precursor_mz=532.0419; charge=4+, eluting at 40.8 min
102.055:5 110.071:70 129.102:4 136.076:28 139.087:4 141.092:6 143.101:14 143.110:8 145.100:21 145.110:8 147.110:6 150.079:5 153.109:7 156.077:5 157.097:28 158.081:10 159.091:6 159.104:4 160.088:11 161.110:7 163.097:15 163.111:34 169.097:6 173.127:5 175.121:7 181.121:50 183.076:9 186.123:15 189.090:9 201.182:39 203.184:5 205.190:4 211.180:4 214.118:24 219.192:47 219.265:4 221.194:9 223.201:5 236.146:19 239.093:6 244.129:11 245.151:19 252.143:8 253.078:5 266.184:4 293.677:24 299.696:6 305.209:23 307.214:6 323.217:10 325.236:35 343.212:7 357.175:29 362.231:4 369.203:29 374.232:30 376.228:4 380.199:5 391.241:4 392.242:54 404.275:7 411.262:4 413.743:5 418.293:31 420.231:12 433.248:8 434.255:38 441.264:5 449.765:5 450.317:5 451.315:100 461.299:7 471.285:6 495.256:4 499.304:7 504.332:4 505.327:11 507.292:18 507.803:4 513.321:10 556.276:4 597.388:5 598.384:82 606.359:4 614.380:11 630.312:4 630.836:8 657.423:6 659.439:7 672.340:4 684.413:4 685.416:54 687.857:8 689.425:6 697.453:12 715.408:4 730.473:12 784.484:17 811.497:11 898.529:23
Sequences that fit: {"[iTRAQ8plex]-LLAGAHFMDNHYK[iTRAQ8plex]": "98%"}
Modifications: an iTRAQ 8-plex tag on the N-terminus and an iTRAQ 8-plex tag on K13 | Theoretical neutral mass: 2124.1400 Da | Precursor error: -0.7 ppm | Intensity explained: 21% | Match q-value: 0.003 | Organism: Penaeus vannamei | Measured neutral mass: 2124.138 Da
Peaks accounted for:
110.071,immonium H
136.076,immonium Y
305.209,intact tag
418.293,b1
433.248,y4^2
451.315,y1
507.803,b7^2
556.276,y6^2
614.380,y2
630.836,b9^2
659.439,b4
687.857,b10^2
730.473,b5

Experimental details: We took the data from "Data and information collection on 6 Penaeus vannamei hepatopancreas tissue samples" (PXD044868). The sample material stems from Penaeus vannamei. Recorded for this sample: material: hepatopancreas; treatment: white spot syndrome virus infection; time: 12 h post infection. The sample was digested using trypsin. Which instrument? Q Exactive HF.